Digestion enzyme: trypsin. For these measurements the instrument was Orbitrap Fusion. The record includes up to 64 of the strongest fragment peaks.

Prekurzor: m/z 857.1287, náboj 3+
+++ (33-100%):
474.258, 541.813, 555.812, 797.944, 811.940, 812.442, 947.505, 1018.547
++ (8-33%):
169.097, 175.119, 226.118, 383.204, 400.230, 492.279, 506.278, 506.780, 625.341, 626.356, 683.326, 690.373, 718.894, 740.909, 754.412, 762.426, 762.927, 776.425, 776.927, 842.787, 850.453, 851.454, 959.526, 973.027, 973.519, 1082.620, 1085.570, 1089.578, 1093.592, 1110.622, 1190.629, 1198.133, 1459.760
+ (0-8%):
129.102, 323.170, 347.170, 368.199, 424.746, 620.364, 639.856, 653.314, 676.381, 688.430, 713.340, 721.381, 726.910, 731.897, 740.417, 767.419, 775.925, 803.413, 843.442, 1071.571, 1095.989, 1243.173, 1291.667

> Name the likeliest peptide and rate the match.
#1 RRQPVPGGYVPATTAAPPQPQPQR, secure, 99%

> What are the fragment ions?
947.505 y_8 | 812.442 b_16^2+ M+1 | 474.258 y_8^2+ | 811.940 b_16^2+ | 555.812 b_10^2+ | 1018.547 y_9 | 776.927 b_15^2+ M+1 | 851.454 parent-NH3^3+ | 850.453 y_7 | 776.425 b_15^2+ | 1459.760 y_14 | 625.341 y_5 | 506.780 b_9^2+ M+1 | 740.909 b_14^2+ | 973.027 b_19^2+ | 1093.592 b_10-NH3 | 506.278 b_9^2+ | 175.119 y_1 | 400.230 y_3 | 1089.578 y_10 | 1110.622 b_10 | 690.373 b_13^2+ | 1082.620 a_10 | 1085.570 b_21^2+ | 383.204 y_3-NH3 | 1198.133 b_23^2+ | 169.097 int PA | 1190.629 y_11 | 226.118 int QP | 620.364 b_5-NH3 | 731.897 b_14-H2O^2+ | 1291.667 y_12 | 639.856 b_12^2+ | 323.170 int PPQ | 767.419 b_15-H2O^2+ | 721.381 y_14-H2O^2+ | 424.746 b_8^2+

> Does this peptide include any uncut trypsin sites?
Yes: after R1 and R2 (2 in all).